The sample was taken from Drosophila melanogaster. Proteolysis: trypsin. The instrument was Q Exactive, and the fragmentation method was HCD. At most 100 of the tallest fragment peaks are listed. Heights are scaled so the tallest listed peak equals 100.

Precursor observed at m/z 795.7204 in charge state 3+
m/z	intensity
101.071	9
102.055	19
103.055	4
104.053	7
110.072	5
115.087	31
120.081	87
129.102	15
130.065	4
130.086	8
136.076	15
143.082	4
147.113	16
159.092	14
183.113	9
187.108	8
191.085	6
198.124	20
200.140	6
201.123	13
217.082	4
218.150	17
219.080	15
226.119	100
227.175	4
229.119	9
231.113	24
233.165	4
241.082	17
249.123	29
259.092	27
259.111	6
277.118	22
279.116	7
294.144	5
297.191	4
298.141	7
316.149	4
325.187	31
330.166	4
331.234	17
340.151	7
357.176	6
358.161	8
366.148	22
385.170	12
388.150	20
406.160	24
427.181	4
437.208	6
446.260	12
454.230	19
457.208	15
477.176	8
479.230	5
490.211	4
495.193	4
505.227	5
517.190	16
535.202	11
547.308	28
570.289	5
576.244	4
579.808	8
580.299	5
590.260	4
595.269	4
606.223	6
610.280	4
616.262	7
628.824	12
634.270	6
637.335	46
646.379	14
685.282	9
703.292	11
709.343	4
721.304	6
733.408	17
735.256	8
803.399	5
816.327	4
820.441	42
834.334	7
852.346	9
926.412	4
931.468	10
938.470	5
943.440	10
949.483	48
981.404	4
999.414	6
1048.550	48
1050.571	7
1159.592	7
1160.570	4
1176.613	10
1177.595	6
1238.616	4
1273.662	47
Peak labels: 147.113 = y1; 218.150 = y2; 331.234 = y3; 446.260 = y4; 547.308 = y5; 646.379 = y6; 733.408 = y7; 820.441 = y8; 949.483 = y9; 1048.550 = y10; 1176.613 = y11; 1273.662 = y12; 637.335 = y12++; 277.118 = b2; 406.160 = b3; 535.202 = b4; 634.270 = b5; 721.304 = b6; 852.346 = b7; 999.414 = b8; 129.102 = y1-H2O; 130.086 = y1-NH3; 200.140 = y2-H2O; 201.123 = y2-NH3; 931.468 = y9-H2O; 1159.592 = y11-NH3; 579.808 = y11-H2O++; 580.299 = y11-NH3++; 628.824 = y12-NH3++; 388.150 = b3-H2O; 517.190 = b4-H2O; 616.262 = b5-H2O; 703.292 = b6-H2O; 834.334 = b7-H2O; 981.404 = b8-H2O; 102.055 = a1; 249.123 = a2; 187.108 = int. VS; 191.085 = int. SM-CO; 198.124 = int. PQ-CO; 217.082 = int. ES; 219.080 = int. SM; 226.119 = int. PQ; 229.119 = int. EV; 241.082 = int. EE-H2O; 259.092 = int. EE; 279.116 = int. MF; 298.141 = int. EVS-H2O; 316.149 = int. EVS; 325.187 = int. PQV; 330.166 = int. TDL; 340.151 = int. EEV-H2O; 357.176 = int. QVE; 358.161 = int. EEV; 366.148 = int. SMF; 454.230 = int. PQVE; 479.230 = int. SMFL; 505.227 = int. FEEV; 101.071 = immonium Q; 104.053 = immonium M; 120.081 = immonium F
Peptide candidates:
* EFEEVSMFLPQVESSVTDLAK	confident, 99%
Mods: none | Formula: C106H165N23O37S | Monoisotopic mass: 2384.1457 Da | Precursor error: -2.7 ppm | Explained intensity: 79% | Bond coverage: 19 of 20 | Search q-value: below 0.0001 | Protein match: Nucleolar protein 56 (Nop56, Q8IGT5) | Protein positions: 21-41 | Order not fixed by the main ion series: E1-F2